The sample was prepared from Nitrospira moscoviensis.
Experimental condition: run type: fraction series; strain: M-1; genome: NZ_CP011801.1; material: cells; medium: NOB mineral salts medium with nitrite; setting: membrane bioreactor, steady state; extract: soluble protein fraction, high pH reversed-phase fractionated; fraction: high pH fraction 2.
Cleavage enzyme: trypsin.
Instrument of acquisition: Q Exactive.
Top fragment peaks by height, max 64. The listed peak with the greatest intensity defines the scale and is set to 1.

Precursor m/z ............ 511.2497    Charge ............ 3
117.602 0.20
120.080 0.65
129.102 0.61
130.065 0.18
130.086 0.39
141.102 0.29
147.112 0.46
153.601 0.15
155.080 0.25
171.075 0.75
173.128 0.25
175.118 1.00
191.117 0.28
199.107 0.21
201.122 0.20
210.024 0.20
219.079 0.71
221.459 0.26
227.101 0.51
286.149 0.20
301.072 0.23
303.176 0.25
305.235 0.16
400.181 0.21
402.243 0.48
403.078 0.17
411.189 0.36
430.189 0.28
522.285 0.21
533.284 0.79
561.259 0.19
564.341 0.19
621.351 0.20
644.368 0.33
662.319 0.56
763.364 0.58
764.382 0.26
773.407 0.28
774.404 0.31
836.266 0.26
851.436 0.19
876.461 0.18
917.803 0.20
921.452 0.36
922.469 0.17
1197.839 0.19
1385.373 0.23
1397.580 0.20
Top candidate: LSDNPEITEMVQR 0.99
Molecular formula: C63H106N18O24S
Theoretical neutral mass: 1530.7348 Da
Share of listed intensity explained: 30%
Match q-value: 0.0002
Source protein: Putative Peptidase M48, Ste24p (NITMOv2_3322, A0A0K2GFH7)
Position in protein: 84-96
Stretches of unproven order: L1-S2, D3-N4, P5-E6
Fragment annotation: 175.118 y(1) | 533.284 y(4) | 763.364 y(6) | 662.319 y(5) | 402.243 y(3) | 430.189 b(4) | 173.128 a(2) | 303.176 y(2) | 286.149 y(2)-NH3 | 201.122 b(2) | 876.461 y(7)